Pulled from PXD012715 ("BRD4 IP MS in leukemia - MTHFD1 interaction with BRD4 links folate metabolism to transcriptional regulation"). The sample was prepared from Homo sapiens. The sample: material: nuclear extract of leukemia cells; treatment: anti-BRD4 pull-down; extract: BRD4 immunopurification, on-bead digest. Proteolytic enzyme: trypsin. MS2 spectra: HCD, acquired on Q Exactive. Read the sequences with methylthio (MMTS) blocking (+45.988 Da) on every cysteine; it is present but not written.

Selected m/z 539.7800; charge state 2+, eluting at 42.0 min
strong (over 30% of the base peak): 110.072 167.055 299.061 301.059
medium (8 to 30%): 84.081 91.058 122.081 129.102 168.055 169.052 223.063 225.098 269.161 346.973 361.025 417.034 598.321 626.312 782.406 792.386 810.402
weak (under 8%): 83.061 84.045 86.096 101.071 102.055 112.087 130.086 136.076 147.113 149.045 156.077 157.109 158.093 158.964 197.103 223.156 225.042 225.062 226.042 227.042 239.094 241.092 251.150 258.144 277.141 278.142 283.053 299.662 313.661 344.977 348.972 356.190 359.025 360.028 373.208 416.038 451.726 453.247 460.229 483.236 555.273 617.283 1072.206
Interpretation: RHFNAPSHI
Conf.: 0.95
Chemical formula: C48H71N17O12; Precursor error: -1.3 ppm; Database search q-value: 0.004; From protein: Large ribosomal subunit protein uL24 (RPL26, P61254); Location: 17-25; Taxon: Homo sapiens; Precursor neutral mass: 1077.545 Da; Cleavage: one end was not made by the enzyme; Residues the ladder does not order: R1-N4, H8-I9
Assignments: 86.096 immonium L/I; 110.072 immonium H; 112.087 immonium R-NH3; 251.150 y2-H2O; 269.161 y2; 277.141 b2-NH3; 278.142 b4++; 313.661 b5++; 356.190 y3; 453.247 y4; 555.273 b4; 598.321 a5; 626.312 b5; 782.406 a7; 792.386 b7-H2O; 810.402 b7